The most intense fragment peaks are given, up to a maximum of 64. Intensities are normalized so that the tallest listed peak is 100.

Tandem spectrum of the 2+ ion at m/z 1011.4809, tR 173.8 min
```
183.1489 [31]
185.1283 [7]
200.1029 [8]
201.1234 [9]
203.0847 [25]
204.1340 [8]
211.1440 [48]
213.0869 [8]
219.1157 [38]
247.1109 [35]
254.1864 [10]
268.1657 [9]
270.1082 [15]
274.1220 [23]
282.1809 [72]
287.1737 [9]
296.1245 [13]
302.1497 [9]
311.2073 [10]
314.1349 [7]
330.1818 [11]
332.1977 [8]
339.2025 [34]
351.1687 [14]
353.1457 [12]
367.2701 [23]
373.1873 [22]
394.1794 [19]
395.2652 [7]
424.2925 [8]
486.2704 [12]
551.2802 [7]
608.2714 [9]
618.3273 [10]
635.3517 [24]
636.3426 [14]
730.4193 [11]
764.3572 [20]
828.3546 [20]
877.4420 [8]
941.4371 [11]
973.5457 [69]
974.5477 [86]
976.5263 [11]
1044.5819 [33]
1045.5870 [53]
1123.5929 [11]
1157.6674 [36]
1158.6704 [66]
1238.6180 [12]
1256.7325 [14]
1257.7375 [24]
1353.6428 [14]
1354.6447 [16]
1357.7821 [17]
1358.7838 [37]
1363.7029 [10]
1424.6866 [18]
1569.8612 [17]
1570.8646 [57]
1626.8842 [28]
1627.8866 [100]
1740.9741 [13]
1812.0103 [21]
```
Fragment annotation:
mz,ion
730.42,y7
877.44,y8 +M[+15.9949]
203.08,b2 +AM
274.12,b3 +A
976.53,y9-CH4SO
1123.59,y10-CH4SO
1238.62,y11-CH4SO
1353.64,y12-CH4SO
1424.69,y13-CH4SO
1354.64,y12-CH4SO isotope
Top candidate: AMAFLADDFYM[+15.9949]GLSQAVR [about even, 60%]
Measured neutral mass: 2020.947 Da
Probably mixed in: LPAIGPDTVLAPIQPYLSR (2+), giving b2 211.14, b3 282.18, b4 395.27, y5 635.35, y8 973.55, y9 1044.58, y10 1157.67, y11 1256.73, y12 1357.78, y14 1569.86, y15 1626.88

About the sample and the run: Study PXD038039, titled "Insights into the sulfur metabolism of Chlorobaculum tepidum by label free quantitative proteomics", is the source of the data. The sample was obtained from Chlorobaculum tepidum TLS. Conditions of this sample: material: whole cell lysate; time: 40 hours post incubation. Proteins were subjected to digestion with trypsin. The data were collected using HCD fragmentation.